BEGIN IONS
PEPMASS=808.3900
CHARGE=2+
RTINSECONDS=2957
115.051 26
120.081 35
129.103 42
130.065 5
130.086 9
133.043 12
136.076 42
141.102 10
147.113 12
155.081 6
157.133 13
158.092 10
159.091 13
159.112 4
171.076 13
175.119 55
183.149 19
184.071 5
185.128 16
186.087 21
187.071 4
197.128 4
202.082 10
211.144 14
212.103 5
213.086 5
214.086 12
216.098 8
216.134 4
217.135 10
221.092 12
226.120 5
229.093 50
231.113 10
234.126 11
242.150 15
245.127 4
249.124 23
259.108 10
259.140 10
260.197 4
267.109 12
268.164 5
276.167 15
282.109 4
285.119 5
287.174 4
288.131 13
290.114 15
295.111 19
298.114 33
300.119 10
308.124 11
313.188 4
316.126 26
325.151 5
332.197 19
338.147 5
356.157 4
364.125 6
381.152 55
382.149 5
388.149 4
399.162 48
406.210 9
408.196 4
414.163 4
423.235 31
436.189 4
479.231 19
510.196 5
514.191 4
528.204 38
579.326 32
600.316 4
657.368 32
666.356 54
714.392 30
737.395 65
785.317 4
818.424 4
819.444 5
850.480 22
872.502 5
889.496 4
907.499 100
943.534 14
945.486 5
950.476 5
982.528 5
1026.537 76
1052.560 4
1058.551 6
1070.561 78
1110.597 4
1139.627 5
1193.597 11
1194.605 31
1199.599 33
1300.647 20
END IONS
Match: [Carbamyl]-ANSTEYGLASGVFTR
ID confidence: secure, 99%
Other contenders: n/a
PTMs: carbamylation on the N-terminus
Molecular formula: C69H106N20O25
Share of listed intensity explained: 57%
Backbone bonds with an ion: 13 of 14
Species: Homo sapiens
Matched peaks:
- b1, 115.05
- imm F, 120.08
- imm Y, 136.08
- internal LA-28, 157.13
- y1-17, 158.09
- y1, 175.12
- internal NS-18, 184.07
- internal LA, 185.13
- internal NS, 202.08
- internal ASG, 216.10
- internal YG, 221.09
- b2, 229.09
- internal FT-18, 231.11
- internal GLA, 242.15
- internal FT, 249.12
- y2-17, 259.14
- y2, 276.17
- a3, 288.13
- b3-18, 298.11
- b3, 316.13
- b4-18, 399.16
- y3-17, 406.21
- y3, 423.24
- b5-18, 528.20
- y5, 579.33
- y6, 666.36
- y7, 737.40
- y8, 850.48
- y9-18, 889.50
- y9, 907.50
- y10-18, 1052.56
- y10, 1070.56
- y11, 1199.60
- y12, 1300.65

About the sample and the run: The biological source of the sample is Homo sapiens. Conditions of this sample: material: lung tissue; clinical group: lung squamous cell carcinoma tumor; method: label-free LC-MS/MS, Q Exactive, basic reversed-phase fractionation; fraction: bRPLC fraction 07. The sample was digested using trypsin. Fragmentation technique: HCD.